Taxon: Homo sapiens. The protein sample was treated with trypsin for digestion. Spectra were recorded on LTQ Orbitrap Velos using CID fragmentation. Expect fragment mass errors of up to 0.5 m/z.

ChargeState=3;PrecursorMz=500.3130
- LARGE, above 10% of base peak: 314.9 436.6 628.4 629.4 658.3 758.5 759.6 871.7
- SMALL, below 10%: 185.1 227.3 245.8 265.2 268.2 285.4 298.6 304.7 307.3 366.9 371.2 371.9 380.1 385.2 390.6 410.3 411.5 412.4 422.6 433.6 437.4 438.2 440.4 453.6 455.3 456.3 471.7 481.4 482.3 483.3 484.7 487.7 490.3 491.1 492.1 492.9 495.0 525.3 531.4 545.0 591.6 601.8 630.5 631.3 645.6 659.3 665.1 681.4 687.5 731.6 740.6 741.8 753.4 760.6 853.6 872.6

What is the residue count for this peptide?
Residue count: 14.

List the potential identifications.
ALLLFSIIPVDGLK, near certain

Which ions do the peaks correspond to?
  314.9 y6^2
  411.5 b4
  436.6 b8^2
  545.0 y10^2
  628.4 y6
  629.4 y6 iso1
  645.6 b6
  658.3 y12^2
  740.6 b7-18
  758.5 b7
  759.6 b7 iso1
  871.7 b8
  872.6 b8 iso1

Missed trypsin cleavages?
Zero missed sites.

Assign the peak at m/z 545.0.
The peak at m/z 545.0 is y10^2: the last 10 residues (FSIIPVDGLK), charge 2+.